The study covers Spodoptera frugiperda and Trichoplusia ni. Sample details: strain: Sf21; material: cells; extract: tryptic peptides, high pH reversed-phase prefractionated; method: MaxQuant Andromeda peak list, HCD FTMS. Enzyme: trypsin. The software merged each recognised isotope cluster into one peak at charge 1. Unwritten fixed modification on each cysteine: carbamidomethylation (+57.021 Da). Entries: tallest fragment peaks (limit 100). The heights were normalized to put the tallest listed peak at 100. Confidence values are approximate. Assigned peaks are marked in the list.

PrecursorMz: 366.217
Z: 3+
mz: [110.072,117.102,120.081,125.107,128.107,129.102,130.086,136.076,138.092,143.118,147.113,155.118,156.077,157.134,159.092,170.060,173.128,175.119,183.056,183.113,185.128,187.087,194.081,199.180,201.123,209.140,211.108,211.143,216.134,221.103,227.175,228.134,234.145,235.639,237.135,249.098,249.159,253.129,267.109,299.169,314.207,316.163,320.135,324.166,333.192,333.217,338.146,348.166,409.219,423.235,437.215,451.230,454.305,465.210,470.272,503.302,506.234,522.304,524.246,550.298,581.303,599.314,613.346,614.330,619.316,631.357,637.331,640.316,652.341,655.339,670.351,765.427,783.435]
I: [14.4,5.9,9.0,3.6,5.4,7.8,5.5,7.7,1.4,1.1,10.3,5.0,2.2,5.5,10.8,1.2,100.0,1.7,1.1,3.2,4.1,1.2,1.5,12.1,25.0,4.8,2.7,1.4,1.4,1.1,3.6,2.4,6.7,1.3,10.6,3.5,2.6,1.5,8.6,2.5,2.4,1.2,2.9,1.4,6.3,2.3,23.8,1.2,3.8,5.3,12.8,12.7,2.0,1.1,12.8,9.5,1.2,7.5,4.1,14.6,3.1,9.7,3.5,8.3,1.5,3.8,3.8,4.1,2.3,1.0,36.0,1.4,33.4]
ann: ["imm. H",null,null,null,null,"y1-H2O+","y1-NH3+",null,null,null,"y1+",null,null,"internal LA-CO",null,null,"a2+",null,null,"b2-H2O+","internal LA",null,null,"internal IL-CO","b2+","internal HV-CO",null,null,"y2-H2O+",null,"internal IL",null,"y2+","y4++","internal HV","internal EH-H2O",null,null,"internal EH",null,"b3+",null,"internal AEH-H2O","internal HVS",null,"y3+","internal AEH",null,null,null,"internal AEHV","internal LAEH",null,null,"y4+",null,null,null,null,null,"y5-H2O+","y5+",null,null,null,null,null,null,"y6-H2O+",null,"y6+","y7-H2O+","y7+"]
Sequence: LSILAEHVSK 99%
Monoisotopic mass: 1095.6288 Da
Share of listed intensity explained: 71%
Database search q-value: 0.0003
Neutral mass: 1095.629 Da